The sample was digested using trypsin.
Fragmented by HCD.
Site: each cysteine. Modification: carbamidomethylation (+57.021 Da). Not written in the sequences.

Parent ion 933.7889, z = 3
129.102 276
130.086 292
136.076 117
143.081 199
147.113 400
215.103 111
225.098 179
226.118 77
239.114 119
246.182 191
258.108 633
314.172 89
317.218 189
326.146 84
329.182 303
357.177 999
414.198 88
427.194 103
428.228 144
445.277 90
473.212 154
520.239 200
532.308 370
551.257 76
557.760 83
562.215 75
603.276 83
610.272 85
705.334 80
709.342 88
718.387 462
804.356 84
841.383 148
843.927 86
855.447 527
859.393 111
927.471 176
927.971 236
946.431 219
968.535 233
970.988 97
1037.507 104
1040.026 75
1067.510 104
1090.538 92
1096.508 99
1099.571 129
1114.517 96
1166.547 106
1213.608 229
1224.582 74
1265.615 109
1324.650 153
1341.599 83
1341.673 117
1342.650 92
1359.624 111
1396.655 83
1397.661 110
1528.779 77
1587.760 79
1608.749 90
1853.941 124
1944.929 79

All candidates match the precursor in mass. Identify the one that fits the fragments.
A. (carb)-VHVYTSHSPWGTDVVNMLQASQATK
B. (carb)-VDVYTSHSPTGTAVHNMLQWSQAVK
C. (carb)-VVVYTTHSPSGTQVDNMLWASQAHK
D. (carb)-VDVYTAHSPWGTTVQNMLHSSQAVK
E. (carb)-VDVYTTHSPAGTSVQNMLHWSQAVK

Select E ((carb)-VDVYTTHSPAGTSVQNMLHWSQAVK). The counts of b and y ions that match are 2 for A, 12 for B, 2 for C, 10 for D and 24 for E.

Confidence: 99%
Peak annotations: y1-H2O (129.10); y1-NH3 (130.09); immonium Y (136.08); b1 (143.08); y1 (147.11); DV internal (215.10); HS internal (225.10); PAG internal (226.12); TH internal (239.11); y2 (246.18); b2 (258.11); y3 (317.22); THS internal (326.15); a3 (329.18); b3 (357.18); PAGTS internal (414.20); TTHS internal (427.19); y7^2 (428.23); y4 (445.28); WSQA internal (473.21); b4 (520.24); y5 (532.31); b10^2 (557.76); b5-H2O (603.28); y6 (718.39); b7-H2O (841.38); y7 (855.45); b7 (859.39); y17^2 (927.47); y17^2 13C (927.97); b8 (946.43); y8 (968.54); y18^2 (970.99); b10-H2O (1096.51); y9 (1099.57); b10 (1114.52); y10 (1213.61); y11-NH3 (1324.65); b13-H2O (1341.60); y11 (1341.67); b13 (1359.62); y17 (1853.94)